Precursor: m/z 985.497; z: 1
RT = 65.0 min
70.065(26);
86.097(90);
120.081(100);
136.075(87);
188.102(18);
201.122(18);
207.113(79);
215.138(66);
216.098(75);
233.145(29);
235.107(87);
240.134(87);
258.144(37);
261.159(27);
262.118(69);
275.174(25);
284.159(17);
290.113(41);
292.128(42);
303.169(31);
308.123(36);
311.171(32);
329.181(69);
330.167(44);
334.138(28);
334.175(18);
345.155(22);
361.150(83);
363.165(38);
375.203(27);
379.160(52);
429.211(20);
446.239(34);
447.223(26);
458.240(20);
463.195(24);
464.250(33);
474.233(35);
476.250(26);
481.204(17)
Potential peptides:
  AYGSLFNTI 0.99
Molecular formula: C46H68N10O14
Bonds covered: 4 of 8
Neutral mass: 984.490 Da
Peak identities:
70.065(26) = ?;
86.097(90) = L/I immonium;
120.081(100) = F immonium;
136.075(87) = Y immonium;
188.102(18) = internal-NT-CO;
201.122(18) = internal-SL;
207.113(79) = a(2);
215.138(66) = y(2)-H2O;
216.098(75) = internal-NT;
233.145(29) = y(2);
235.107(87) = b(2);
240.134(87) = internal-GSL-H2O;
258.144(37) = internal-GSL;
261.159(27) = internal-LF;
262.118(69) = internal-FN;
275.174(25) = ?;
284.159(17) = ?;
290.113(41) = internal-YGS-H2O;
292.128(42) = b(3);
303.169(31) = ?;
308.123(36) = internal-YGS;
311.171(32) = ?;
329.181(69) = y(3)-H2O;
330.167(44) = ?;
334.138(28) = ?;
334.175(18) = ?;
345.155(22) = internal-FNT-H2O;
361.150(83) = b(4)-H2O;
363.165(38) = internal-FNT;
375.203(27) = internal-LFN;
379.160(52) = b(4);
429.211(20) = ?;
446.239(34) = ?;
447.223(26) = ?;
458.240(20) = ?;
463.195(24) = ?;
464.250(33) = ?;
474.233(35) = b(5)-H2O;
476.250(26) = y(4)-H2O;
481.204(17) = ?

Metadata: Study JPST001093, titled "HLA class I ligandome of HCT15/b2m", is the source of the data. The sample under study is from Homo sapiens. Immunopeptidomics study profiling the HLA class I ligandome (peptides presented by HLA class I) of the colorectal cancer cell line HCT15 carrying beta-2-microglobulin (HCT15/b2m). HLA class I complexes were immunoprecipitated with the W6/32 antibody and the eluted peptides analysed by LC-MS/MS; a single run is deposited. No protease step here; the peptides were measured undigested. Spectra from Q Exactive.